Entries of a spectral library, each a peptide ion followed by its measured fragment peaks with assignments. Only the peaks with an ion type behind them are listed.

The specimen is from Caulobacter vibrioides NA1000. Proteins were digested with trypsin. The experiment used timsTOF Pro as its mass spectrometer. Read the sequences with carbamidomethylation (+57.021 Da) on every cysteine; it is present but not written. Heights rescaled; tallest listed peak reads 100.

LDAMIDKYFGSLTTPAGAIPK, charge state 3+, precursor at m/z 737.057
229.119; 11.3 = b2
244.165; 9.9 = y2
272.157; 4.2 = a3
297.157; 13.7 = PAGA internal
300.157; 11.9 = b3
316.169; 4.9 = AMI internal
327.201; 21.7 = y7(2+)
357.249; 7.7 = y3
410.239; 20.7 = PAGAI internal
516.285; 12.9 = a5
526.268; 4.2 = b5-H2O
544.280; 5.5 = b5
556.348; 11.3 = y6
653.399; 100.0 = y7
719.366; 4.1 = b13-H2O(2+)
754.443; 27.2 = y8
770.380; 4.5 = b7-NH3
855.491; 40.4 = y9
968.580; 4.2 = y10
991.017; 6.0 = y19(2+)
Certainty: 99%

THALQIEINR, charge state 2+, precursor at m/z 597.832
239.113; 28.3 = b2
289.166; 2.1 = y2
310.148; 31.0 = b3
322.187; 2.9 = HAL internal
395.239; 3.7 = a4
402.245; 14.9 = y3
423.231; 13.3 = b4
531.290; 12.0 = y4
551.294; 10.0 = b5
644.369; 15.7 = y5
664.384; 2.1 = b6
755.400; 3.3 = y6-NH3
772.429; 23.9 = y6
868.499; 2.0 = y7-NH3
885.514; 43.3 = y7
956.551; 49.1 = y8
1093.613; 38.9 = y9
1194.663; 100.0 = precursor
Certainty: 99%

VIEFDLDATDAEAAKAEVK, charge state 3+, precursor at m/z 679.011
342.202; 17.5 = b3
446.259; 45.5 = y4
471.260; 19.2 = b4-H2O
505.228; 14.9 = IEFD internal
566.790; 27.8 = y11(2+)
593.808; 11.6 = y12-NH3(2+)
602.312; 13.8 = y12(2+)
604.293; 15.1 = b5
645.391; 21.4 = y6
716.371; 18.2 = y14(2+)
845.473; 31.1 = y8
847.420; 49.9 = y16(2+)
903.431; 30.8 = b8
911.938; 100.0 = y17(2+)
1031.531; 28.7 = y10
1132.580; 15.5 = y11
1185.620; 10.2 = y12-H2O
1546.751; 50.0 = y15
Certainty: 99%

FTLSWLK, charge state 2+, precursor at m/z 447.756
221.125; 3.9 = a2
242.185; 2.8 = y2-H2O
249.122; 4.2 = b2
260.198; 9.8 = y2
274.117; 13.7 = SW internal
365.215; 5.9 = y6-H2O(2+)
369.190; 34.8 = LSW-H2O internal
387.202; 10.8 = LSW internal
533.304; 49.5 = y4
646.391; 100.0 = y5
729.428; 10.2 = y6-H2O
747.438; 84.0 = y6
Certainty: 90%